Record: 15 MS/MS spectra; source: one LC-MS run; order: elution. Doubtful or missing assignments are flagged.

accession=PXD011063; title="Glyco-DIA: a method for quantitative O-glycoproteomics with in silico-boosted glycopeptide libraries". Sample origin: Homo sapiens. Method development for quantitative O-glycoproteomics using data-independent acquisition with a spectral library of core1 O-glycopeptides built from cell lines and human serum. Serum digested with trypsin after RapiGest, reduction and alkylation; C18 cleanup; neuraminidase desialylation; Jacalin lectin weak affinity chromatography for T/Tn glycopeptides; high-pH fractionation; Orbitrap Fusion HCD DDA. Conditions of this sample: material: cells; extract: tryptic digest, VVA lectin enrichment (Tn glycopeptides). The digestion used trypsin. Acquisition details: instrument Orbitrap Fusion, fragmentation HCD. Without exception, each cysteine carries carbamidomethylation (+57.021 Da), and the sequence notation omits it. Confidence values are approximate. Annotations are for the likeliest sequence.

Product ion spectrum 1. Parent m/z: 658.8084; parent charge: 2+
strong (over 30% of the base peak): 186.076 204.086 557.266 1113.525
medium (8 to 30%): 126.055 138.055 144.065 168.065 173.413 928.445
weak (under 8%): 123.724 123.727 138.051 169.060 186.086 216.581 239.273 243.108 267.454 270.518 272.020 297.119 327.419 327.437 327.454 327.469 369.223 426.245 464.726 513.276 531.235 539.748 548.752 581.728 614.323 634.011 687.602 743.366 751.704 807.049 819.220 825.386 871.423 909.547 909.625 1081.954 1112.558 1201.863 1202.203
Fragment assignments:
  369.223 y3 +PPR
  426.245 y4 +G
  513.276 y5 +S
  614.323 y6 +T
  743.366 y7 +E
  871.423 y8 +Q
  928.445 y9 +G
  464.726 y9 2+
  186.086 b2 +GQ
  243.108 b3 +G
  169.060 b2-NH3
  138.055 HexNAc fragment
  144.065 HexNAc fragment
  168.065 HexNAc-2H2O
  186.076 HexNAc-H2O
  204.086 HexNAc
  557.266 Y0 2+
  1113.525 Y0
Interpretation: GQGQETSGPPR plus O-linked sugar of composition HexNAc1 (+203.079 Da), site not determined
P(correct): 90%
Also possible: none
Measured neutral mass: 1315.602 Da

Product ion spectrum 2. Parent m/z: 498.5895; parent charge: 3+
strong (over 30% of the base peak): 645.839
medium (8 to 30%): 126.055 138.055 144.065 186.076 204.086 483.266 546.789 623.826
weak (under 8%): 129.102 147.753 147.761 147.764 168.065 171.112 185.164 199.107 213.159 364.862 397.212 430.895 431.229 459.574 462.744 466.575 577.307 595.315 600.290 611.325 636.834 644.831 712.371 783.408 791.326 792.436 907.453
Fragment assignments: no ion series assigned
Interpretation: none found
Measured neutral mass: 1492.747 Da

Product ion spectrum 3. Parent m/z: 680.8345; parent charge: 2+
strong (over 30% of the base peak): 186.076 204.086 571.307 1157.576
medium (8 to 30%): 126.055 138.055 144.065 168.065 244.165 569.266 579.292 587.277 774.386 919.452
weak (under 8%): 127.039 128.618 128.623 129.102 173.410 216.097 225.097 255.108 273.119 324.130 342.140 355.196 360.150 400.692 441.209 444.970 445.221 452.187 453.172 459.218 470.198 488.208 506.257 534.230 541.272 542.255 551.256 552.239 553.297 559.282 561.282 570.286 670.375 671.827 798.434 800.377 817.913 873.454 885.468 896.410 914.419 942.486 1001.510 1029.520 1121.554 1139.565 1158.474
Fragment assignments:
  244.165 y2 +PK
  571.307 y5 +PTE
  670.375 y6 +V
  798.434 y7 +Q
  885.468 y8 +S
  942.486 y9 +G
  1029.520 y10 +S
  216.097 b3 +AGS
  273.119 b4 +G
  360.150 b5 +S
  488.208 b6 +Q
  587.277 b7 +V
  914.419 b10 +PTE
  129.102 y1-H2O
  355.196 y3-H2O
  553.297 y5-H2O
  506.257 y10-H2O 2+
  255.108 b4-H2O
  342.140 b5-H2O
  470.198 b6-H2O
  569.266 b7-H2O
  896.410 b10-H2O
  559.282 a7
  138.055 HexNAc fragment
  144.065 HexNAc fragment
  168.065 HexNAc-2H2O
  186.076 HexNAc-H2O
  204.086 HexNAc
  579.292 Y0 2+
  1157.576 Y0
Interpretation: AGSGSQVPTEPK, carrying O-linked sugar of composition HexNAc1 (+203.079 Da) at an undetermined site
P(correct): 90%
Also possible: none
Measured neutral mass: 1359.654 Da

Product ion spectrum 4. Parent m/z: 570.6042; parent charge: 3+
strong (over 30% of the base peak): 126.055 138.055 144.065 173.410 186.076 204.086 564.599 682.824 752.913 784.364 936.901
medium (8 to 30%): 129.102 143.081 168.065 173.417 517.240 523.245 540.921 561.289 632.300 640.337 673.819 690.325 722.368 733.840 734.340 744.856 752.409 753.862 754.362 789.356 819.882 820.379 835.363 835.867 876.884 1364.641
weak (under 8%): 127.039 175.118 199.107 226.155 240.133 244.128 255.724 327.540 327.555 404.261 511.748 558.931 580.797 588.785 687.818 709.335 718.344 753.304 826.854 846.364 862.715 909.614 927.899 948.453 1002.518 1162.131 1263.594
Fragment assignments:
  175.118 y1 +R
  404.261 y3 +KT
  948.453 y7
  588.785 y9 2+ +DL
  1263.594 y10 +S
  632.300 y10 2+
  1364.641 y11 +T
  682.824 y11 2+
  718.344 y12 2+ +A
  143.081 b2 +AA
  244.128 b3 +T
  673.819 y11-H2O 2+
  709.335 y12-H2O 2+
  138.055 HexNAc fragment
  144.065 HexNAc fragment
  168.065 HexNAc-2H2O
  186.076 HexNAc-H2O
  204.086 HexNAc
  753.862 Y0 2+
  754.362 Y0 2+ 13C
Interpretation: AATSDLEHYDKTR and O-linked sugar of composition HexNAc1 (+203.079 Da), position not fixed by the fragments
P(correct): 90%
Also possible: none
Measured neutral mass: 1708.791 Da

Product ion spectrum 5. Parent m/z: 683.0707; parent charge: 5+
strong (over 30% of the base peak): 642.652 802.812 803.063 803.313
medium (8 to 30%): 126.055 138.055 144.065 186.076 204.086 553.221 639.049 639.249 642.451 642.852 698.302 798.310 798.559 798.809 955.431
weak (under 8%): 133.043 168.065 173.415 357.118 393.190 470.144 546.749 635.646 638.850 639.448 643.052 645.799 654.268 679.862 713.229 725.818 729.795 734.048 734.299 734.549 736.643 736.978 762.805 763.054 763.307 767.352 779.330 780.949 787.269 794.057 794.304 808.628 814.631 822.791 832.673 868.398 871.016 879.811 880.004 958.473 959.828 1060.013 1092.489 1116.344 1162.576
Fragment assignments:
  393.190 y3 +MSR
  553.221 y4 +C
  654.268 y5 +T
  767.352 y6 +L
  868.398 y7 +T
  955.431 y8 +S
  1092.489 y9 +H
  546.749 y9 2+
  645.799 y11 2+ +PT
  725.818 y12 2+ +C
  698.302 y18 3+
  736.643 y19 3+ +D
  779.330 y20 3+ +Q
  832.673 y21 3+ +C
  871.016 y22 3+ +D
  470.144 b4
  713.229 b6 +QD
  357.118 b6 2+
  1116.344 b9 +CQD
  787.269 b13 2+
  822.791 b14 2+ +A
  879.811 b15 2+ +N
  959.828 b16 2+ +C
  780.949 b20 3+
  814.631 b21 3+ +T
  133.043 a1
  138.055 HexNAc fragment
  144.065 HexNAc fragment
  168.065 HexNAc-2H2O
  186.076 HexNAc-H2O
  204.086 HexNAc
  642.451 Y0 5+
  802.812 Y0 4+
  642.652 Y0 5+ 13C
  642.852 Y0 5+ 13C2
  643.052 Y0 5+ 13C3
  736.978 y19 3+ 13C
  803.063 Y0 4+ 13C
  803.313 Y0 4+ 13C2
Interpretation: CDGHQDCQDGRDEANCPTHSTLTCMSR + O-linked sugar of composition HexNAc1 (+203.079 Da) (site open)
P(correct): 90%
Also possible: none
Measured neutral mass: 3410.317 Da

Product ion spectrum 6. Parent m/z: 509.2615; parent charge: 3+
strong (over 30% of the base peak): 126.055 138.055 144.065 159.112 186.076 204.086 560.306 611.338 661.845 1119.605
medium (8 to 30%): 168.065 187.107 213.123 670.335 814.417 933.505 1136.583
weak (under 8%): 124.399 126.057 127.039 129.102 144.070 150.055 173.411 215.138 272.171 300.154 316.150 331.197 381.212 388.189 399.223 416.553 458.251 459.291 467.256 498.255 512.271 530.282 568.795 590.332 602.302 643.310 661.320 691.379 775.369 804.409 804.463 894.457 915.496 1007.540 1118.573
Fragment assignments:
  331.197 y3 +PSK
  459.291 y4 +K
  590.332 y5 +M
  691.379 y6 +T
  804.463 y7 +I
  933.505 y8 +E
  467.256 y8 2+
  187.107 b2 +SV
  316.150 b3 +E
  530.282 b5 +IT
  661.320 b6 +M
  129.102 y1-H2O
  915.496 y8-H2O
  458.251 y8-H2O 2+
  512.271 b5-H2O
  643.310 b6-H2O
  159.112 a2
  138.055 HexNAc fragment
  144.065 HexNAc fragment
  168.065 HexNAc-2H2O
  186.076 HexNAc-H2O
  204.086 HexNAc
  560.306 Y0 2+
  661.845 Y1 2+
  1119.605 Y0
  215.138 internal IT
Interpretation: SVEITMKPSK and O-linked sugar of composition HexNAc2 (+406.159 Da), position not fixed by the fragments
P(correct): 90%
Also possible: none
Measured neutral mass: 1524.763 Da

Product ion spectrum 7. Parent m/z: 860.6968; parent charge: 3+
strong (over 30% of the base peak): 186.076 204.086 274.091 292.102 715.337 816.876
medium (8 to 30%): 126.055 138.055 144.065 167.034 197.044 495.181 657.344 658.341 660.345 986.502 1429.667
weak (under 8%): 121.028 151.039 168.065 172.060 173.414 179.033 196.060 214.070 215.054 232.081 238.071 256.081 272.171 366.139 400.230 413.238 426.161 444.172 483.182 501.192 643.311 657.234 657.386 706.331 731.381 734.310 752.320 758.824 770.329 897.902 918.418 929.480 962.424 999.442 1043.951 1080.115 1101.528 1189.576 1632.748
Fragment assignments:
  272.171 y2 +PR
  400.230 y3 +Q
  660.345 y5 +PY
  731.381 y6 +A
  929.480 y8 +PT
  986.502 y9 +G
  1101.528 y10 +D
  643.311 y12 2+ +PS
  444.172 b5
  501.192 b6 +G
  770.329 b9 +PTA
  426.161 b5-H2O
  483.182 b6-H2O
  752.320 b9-H2O
  138.055 HexNAc fragment
  144.065 HexNAc fragment
  168.065 HexNAc-2H2O
  186.076 HexNAc-H2O
  204.086 HexNAc
  274.091 NeuAc-H2O
  292.102 NeuAc
  366.139 HexHexNAc
  657.234 HexHexNAcNeuAc
  715.337 Y0 2+
  816.876 Y1 2+
  1429.667 Y0
  1632.748 Y1
Interpretation: SGPSDGPTAPYQPR, carrying O-linked sugar of composition HexNAc2Hex1NeuAc2 (+1150.402 Da) at an undetermined site
P(correct): 90%
Also possible: none
Measured neutral mass: 2579.069 Da

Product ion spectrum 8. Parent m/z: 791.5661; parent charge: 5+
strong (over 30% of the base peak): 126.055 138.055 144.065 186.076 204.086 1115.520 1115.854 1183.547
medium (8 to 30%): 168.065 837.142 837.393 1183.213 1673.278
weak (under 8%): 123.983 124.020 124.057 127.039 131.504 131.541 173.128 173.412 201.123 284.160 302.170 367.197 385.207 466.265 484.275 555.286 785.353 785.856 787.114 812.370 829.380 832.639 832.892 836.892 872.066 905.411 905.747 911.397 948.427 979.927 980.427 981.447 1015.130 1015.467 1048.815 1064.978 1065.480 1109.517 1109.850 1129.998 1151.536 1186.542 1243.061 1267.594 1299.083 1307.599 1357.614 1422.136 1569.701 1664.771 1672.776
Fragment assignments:
  555.286 y5
  812.370 y7 +PC
  1569.701 y13
  785.353 y13 2+
  911.397 y15 2+ +HD
  979.927 y16 2+ +H
  1064.978 y18 2+ +GL
  1243.061 y21 2+ +NLE
  1357.614 y23 2+ +TQ
  905.411 y23 3+
  1422.136 y24 2+ +E
  948.427 y24 3+
  981.447 y25 3+ +V
  1015.130 y26 3+ +T
  1048.815 y27 3+ +T
  201.123 b2 +TV
  302.170 b3 +T
  284.160 b3-H2O
  385.207 b4-H2O
  484.275 b5-H2O
  173.128 a2
  138.055 HexNAc fragment
  144.065 HexNAc fragment
  168.065 HexNAc-2H2O
  186.076 HexNAc-H2O
  204.086 HexNAc
  836.892 Y0 4+
  1115.520 Y0 3+
  1183.213 Y1 3+
  1672.776 Y0 2+
  785.856 y13 2+ 13C
  905.747 y23 3+ 13C
  980.427 y16 2+ 13C
  1015.467 y26 3+ 13C
  1065.480 y18 2+ 13C
  1115.854 Y0 3+ 13C
  1183.547 Y1 3+ 13C
  1673.278 Y0 2+ 13C
Interpretation: TVTTVETQNLEGLHHDGQFCHKPCPPGER plus O-linked sugar of composition HexNAc3 (+609.238 Da), site not determined
P(correct): 90%
Also possible: none
Measured neutral mass: 3952.794 Da

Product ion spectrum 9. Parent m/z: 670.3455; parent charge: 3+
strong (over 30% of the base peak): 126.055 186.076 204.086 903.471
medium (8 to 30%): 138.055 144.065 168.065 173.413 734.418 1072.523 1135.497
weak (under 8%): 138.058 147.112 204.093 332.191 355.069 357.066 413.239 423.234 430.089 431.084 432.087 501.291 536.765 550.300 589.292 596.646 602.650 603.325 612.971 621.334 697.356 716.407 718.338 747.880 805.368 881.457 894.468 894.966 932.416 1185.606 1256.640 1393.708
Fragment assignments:
  147.112 y1 +K
  332.191 y3 +GQ
  589.292 y5 +QE
  718.338 y6 +E
  805.368 y7 +S
  1072.523 y10 +PGL
  536.765 y10 2+
  1185.606 y11 +L
  1256.640 y12 +A
  1393.708 y13 +H
  697.356 y13 2+
  747.880 y14 2+ +T
  413.239 b4
  550.300 b5 +H
  621.334 b6 +A
  734.418 b7 +L
  501.291 b10 2+ +PGL
  603.325 b6-H2O
  716.407 b7-H2O
  138.055 HexNAc fragment
  144.065 HexNAc fragment
  168.065 HexNAc-2H2O
  186.076 HexNAc-H2O
  204.086 HexNAc
  602.650 Y0 3+
  903.471 Y0 2+
  423.234 internal LTHA
Interpretation: TPLTHALPGLSEQEGQK, carrying O-linked sugar of composition HexNAc1 (+203.079 Da) at an undetermined site
P(correct): 90%
Also possible: none
Measured neutral mass: 2008.015 Da

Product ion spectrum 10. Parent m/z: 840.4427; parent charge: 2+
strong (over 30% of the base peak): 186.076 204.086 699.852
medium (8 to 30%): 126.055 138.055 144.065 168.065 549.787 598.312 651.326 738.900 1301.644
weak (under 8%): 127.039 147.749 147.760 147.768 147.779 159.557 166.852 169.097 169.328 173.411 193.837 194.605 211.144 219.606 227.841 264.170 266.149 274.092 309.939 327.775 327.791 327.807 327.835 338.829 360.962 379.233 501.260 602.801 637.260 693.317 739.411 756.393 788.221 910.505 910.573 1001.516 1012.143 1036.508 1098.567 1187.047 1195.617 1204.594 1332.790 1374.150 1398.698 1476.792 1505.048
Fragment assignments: no ion series assigned
Interpretation: unidentified
Measured neutral mass: 1678.871 Da

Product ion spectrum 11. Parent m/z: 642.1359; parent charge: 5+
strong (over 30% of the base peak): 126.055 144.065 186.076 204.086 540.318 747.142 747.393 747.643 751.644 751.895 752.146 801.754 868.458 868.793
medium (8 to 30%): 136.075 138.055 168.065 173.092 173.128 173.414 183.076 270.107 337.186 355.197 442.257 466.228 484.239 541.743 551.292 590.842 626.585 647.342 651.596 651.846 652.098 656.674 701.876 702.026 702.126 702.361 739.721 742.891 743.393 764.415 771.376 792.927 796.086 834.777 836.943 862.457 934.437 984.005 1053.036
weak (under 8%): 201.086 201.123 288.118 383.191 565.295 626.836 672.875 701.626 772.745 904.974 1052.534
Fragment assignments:
  442.257 y8 2+
  540.318 y10 2+ +PV
  590.842 y11 2+ +T
  764.415 y14 2+ +PSY
  792.927 y15 2+ +G
  904.974 y17 2+ +HS
  984.005 y19 2+ +GT
  1052.534 y20 2+ +H
  702.026 y20 3+
  739.721 y21 3+ +L
  772.745 y22 3+ +V
  801.754 y23 3+ +S
  834.777 y24 3+ +V
  868.458 y25 3+ +T
  201.086 b2 +EA
  288.118 b3 +S
  183.076 b2-H2O
  270.107 b3-H2O
  383.191 b4-H2O
  484.239 b5-H2O
  173.092 a2
  138.055 HexNAc fragment
  144.065 HexNAc fragment
  168.065 HexNAc-2H2O
  186.076 HexNAc-H2O
  204.086 HexNAc
  751.644 Y0 4+
  136.075 Y immonium
  702.361 y20 3+ 13C
  751.895 Y0 4+ 13C
  752.146 Y0 4+ 13C2
  868.793 y25 3+ 13C
  1053.036 y20 2+ 13C
Interpretation: EASITVSVLHGTHSGPSYTPVPGSTRPIR + O-linked sugar of composition HexNAc1 (+203.079 Da) (site open)
P(correct): 90%
Also possible: none
Measured neutral mass: 3205.643 Da

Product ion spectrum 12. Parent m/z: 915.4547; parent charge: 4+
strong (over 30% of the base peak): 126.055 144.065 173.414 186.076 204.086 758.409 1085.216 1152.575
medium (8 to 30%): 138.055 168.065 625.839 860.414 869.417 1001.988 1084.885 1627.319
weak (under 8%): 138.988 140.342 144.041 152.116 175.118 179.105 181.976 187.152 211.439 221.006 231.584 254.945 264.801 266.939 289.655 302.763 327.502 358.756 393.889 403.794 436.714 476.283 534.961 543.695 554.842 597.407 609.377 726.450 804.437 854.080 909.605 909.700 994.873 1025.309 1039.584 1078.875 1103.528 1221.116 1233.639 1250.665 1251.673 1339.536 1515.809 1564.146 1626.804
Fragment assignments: no ion series assigned
Interpretation: unassigned
Measured neutral mass: 3657.790 Da

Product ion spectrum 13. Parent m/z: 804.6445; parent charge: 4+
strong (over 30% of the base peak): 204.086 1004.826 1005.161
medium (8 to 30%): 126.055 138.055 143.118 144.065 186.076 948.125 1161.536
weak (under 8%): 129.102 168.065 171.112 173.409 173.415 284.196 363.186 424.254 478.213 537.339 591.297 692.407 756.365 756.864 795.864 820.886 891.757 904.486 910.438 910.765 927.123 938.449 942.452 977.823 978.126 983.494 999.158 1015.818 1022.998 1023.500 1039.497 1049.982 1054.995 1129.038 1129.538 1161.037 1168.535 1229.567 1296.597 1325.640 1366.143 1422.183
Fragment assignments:
  363.186 y3 +SEK
  478.213 y4 +D
  591.297 y5 +L
  938.449 y8 +SM[Oxidation]I
  1039.497 y9 +T
  1168.535 y10 +E
  1296.597 y11 +Q
  756.365 y13 2+ +SK
  820.886 y14 2+ +E
  1054.995 y18 2+
  1161.037 y20 2+ +PD
  1229.567 y21 2+ +H
  910.438 y24 3+ +GTI
  948.125 y25 3+ +L
  171.112 b2 +AV
  284.196 b3 +L
  692.407 b7
  904.486 b9 +PD
  1325.640 b24 2+
  129.102 y1-H2O
  1022.998 y18-CH4SO 2+
  1129.038 y20-CH4SO 2+
  424.254 b5-H2O
  537.339 b6-H2O
  143.118 a2
  138.055 HexNAc fragment
  144.065 HexNAc fragment
  168.065 HexNAc-2H2O
  186.076 HexNAc-H2O
  204.086 HexNAc
  1004.826 Y0 3+
  756.864 y13 2+ 13C
  910.765 y24 3+ 13C
  1005.161 Y0 3+ 13C
  1023.500 y18-CH4SO 2+ 13C
  1129.538 y20-CH4SO 2+ 13C
  1161.536 y20 2+ 13C
Interpretation: AVLGTIHPDPEIEESKQETSM[Oxidation]ILDSEK, carrying O-linked sugar of composition HexNAc1 (+203.079 Da) at an undetermined site
P(correct): 90%
Also possible: none
Measured neutral mass: 3214.549 Da

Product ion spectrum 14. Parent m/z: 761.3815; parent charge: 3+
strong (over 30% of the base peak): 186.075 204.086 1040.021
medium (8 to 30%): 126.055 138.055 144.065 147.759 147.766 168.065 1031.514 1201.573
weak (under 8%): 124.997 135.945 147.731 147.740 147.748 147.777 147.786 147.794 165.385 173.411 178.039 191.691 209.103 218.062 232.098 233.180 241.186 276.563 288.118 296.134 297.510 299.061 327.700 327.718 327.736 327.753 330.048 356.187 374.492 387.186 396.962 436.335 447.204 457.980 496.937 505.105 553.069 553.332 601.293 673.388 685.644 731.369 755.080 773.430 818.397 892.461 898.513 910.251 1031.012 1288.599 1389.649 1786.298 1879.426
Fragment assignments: no ion series assigned
Interpretation: unknown
Measured neutral mass: 2281.123 Da

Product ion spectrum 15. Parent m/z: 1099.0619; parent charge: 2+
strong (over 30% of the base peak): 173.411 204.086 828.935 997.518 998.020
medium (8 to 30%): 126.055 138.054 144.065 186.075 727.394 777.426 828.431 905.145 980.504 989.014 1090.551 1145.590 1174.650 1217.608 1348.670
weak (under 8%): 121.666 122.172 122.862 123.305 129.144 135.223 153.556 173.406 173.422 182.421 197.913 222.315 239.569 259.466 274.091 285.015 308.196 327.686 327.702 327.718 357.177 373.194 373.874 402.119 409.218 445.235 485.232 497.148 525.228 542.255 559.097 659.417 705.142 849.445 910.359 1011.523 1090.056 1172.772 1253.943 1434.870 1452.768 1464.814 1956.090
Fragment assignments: no ion series assigned
Interpretation: no reliable match
Measured neutral mass: 2196.109 Da